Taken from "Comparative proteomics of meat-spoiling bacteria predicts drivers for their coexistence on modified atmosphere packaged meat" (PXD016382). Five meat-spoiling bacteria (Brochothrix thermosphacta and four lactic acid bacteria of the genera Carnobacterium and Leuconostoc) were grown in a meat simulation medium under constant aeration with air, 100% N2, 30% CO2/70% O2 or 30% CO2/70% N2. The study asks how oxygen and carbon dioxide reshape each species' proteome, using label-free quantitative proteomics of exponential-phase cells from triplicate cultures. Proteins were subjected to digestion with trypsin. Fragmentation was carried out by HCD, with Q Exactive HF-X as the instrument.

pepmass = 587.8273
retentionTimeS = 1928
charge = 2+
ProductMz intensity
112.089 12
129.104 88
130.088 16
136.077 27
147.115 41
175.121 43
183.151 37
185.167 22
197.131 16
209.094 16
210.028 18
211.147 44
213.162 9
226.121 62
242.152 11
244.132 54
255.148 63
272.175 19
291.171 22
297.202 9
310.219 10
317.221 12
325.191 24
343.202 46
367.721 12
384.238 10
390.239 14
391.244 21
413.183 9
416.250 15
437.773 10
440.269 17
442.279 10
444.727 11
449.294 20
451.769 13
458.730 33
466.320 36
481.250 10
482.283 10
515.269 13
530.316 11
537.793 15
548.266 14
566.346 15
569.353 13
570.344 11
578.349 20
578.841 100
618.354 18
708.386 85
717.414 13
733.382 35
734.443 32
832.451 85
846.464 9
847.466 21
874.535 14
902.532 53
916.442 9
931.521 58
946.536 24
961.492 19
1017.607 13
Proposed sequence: DKVVDATEAVK (prob. 0.99)
Molecular formula: C50H87N13O19; Calculated monoisotopic mass: 1173.6241 Da; Precursor error: +13.5 ppm; Bonds covered: 7 of 10; Stretches of unproven order: A6-E8, A9-V10
Assigned peaks: 129.104 y1-H2O, 130.088 y1-NH3, 147.115 y1, 226.121 b2-H2O, 244.132 b2, 317.221 y3, 325.191 b3-H2O, 343.202 b3, 530.316 y10++, 618.354 y6, 733.382 y7, 832.451 y8, 931.521 y9